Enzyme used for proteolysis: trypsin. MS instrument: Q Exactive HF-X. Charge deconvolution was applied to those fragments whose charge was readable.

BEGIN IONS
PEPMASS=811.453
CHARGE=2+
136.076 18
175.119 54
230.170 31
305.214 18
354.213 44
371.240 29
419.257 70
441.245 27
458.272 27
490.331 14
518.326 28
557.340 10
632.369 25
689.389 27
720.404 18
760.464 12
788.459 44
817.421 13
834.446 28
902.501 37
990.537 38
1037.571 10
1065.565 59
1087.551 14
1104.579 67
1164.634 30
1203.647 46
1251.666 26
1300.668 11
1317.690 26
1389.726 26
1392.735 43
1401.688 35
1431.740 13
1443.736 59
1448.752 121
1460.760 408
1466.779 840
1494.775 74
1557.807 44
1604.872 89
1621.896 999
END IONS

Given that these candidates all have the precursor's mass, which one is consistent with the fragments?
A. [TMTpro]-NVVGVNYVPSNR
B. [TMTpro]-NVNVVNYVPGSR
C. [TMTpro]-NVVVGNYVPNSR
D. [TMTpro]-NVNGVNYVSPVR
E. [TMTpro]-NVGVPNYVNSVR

D, that is, [TMTpro]-NVNGVNYVSPVR. Matches (b and y ions) = 5 for A, 7 for B, 5 for C, 18 for D and 5 for E.

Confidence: near certain
Fragment matches: y1 +R at 175.12; y3 +PV at 371.24; y4 +S at 458.27; y5 +V at 557.34; y6 +Y at 720.40; y7 +N at 834.45; y9 +GV at 990.54; y10 +N at 1104.58; y11 +V at 1203.65; b1 +[TMTpro]-N at 419.26; b2 +V at 518.33; b3 +N at 632.37; b4 +G at 689.39; b5 +V at 788.46; b6 +N at 902.50; b7 +Y at 1065.57; b8 +V at 1164.63; b9 +S at 1251.67; y3-NH3 at 354.21; y4-NH3 at 441.25; y7-NH3 at 817.42; y10-NH3 at 1087.55; a2 at 490.33; a5 at 760.46; a7 at 1037.57; precursor at 1621.90; imm. Y at 136.08; whole tag at 305.21